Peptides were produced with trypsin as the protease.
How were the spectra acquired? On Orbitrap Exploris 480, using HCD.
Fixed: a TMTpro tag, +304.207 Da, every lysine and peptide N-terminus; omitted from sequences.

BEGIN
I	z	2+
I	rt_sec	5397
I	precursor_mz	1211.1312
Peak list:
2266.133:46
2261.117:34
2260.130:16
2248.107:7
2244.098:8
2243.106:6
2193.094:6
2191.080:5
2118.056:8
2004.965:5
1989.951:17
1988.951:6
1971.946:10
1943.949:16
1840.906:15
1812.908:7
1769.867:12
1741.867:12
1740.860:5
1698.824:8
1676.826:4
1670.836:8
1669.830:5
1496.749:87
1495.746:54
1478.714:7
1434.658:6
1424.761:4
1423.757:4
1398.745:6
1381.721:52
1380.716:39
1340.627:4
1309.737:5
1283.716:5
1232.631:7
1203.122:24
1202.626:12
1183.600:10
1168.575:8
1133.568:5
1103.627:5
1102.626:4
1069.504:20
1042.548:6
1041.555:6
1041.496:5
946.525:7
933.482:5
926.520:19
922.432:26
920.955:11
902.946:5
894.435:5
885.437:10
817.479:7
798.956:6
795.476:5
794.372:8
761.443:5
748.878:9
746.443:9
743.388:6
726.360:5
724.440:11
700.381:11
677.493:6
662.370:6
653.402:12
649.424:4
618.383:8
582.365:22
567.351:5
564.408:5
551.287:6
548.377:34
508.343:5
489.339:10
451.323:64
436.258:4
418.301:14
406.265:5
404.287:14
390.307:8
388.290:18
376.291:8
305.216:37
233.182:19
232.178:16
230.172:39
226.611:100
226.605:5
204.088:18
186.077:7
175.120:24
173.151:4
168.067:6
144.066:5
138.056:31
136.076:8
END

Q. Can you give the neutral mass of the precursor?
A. Taking the proton mass 1.00728 off the m/z and then multiplying by 2 gives 2420.248 Da.

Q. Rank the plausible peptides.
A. {"LAEQAERYDDMAAAMK": "99%"}

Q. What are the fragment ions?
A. b10 isotope 1496.749 | y1 451.323 | b10 1495.746 | b9 isotope 1381.721 | b9 1380.716 | tag ion 305.216 | precursor-17^2+ isotope 1203.122 | y2 582.365 | y6 926.520 | b1 418.301 | y3 653.402 | precursor-17^2+ 1202.626 | y4 724.440 | b2 489.339 | b4 746.443 | imm Y 136.076 | a1 390.307 | b3 618.383 | b6 946.525 | b5 817.479 | b10-17 1478.714 | y7 1041.555 | y5 795.476 | b7 isotope 1103.627 | b7 1102.626